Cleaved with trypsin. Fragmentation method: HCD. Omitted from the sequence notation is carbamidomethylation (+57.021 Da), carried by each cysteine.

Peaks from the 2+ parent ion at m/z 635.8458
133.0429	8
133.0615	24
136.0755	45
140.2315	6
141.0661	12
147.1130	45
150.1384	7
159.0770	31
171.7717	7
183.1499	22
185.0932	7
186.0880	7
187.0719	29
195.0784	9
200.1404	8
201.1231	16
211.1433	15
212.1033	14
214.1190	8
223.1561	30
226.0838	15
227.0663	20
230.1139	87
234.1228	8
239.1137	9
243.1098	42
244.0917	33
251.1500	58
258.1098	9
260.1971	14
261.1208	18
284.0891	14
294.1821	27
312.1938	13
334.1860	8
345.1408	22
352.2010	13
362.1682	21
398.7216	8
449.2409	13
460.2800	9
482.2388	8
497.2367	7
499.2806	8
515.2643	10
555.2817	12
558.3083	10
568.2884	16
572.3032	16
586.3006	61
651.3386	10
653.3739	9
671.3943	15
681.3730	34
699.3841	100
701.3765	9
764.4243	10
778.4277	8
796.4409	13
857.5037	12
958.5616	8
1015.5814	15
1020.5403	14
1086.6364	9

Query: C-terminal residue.
Asparagine, written N.

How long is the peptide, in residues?
11 residues.

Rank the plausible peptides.
LHTYALPITQN
Certainty: 99%
Other candidates: none close

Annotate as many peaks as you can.
y1 = 133.0615, imm. Y = 136.0755, int. LP-CO = 183.1499, int. LP = 211.1433, int. TQ-H2O = 212.1033, a2 = 223.1561, int. TQ = 230.1139, int. HT = 239.1137, y2-H2O = 243.1098, y2-NH3 = 244.0917, b2 = 251.1500, y2 = 261.1208, int. PIT-H2O = 294.1821, int. PIT = 312.1938, b3-H2O = 334.1860, y3-NH3 = 345.1408, b3 = 352.2010, y3 = 362.1682, b7^2+ = 398.7216, int. TYAL = 449.2409, b4 = 515.2643, y5-NH3 = 555.2817, a5 = 558.3083, b5-H2O = 568.2884, y5 = 572.3032, b5 = 586.3006, a6 = 671.3943, b6-H2O = 681.3730, b6 = 699.3841, b7-H2O = 778.4277, b7 = 796.4409, y9 = 1020.5403

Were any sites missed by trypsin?
Zero.

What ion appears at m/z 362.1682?
Ion y3 is the peak at m/z 362.1682: the last 3 residues (TQN), charge 1+.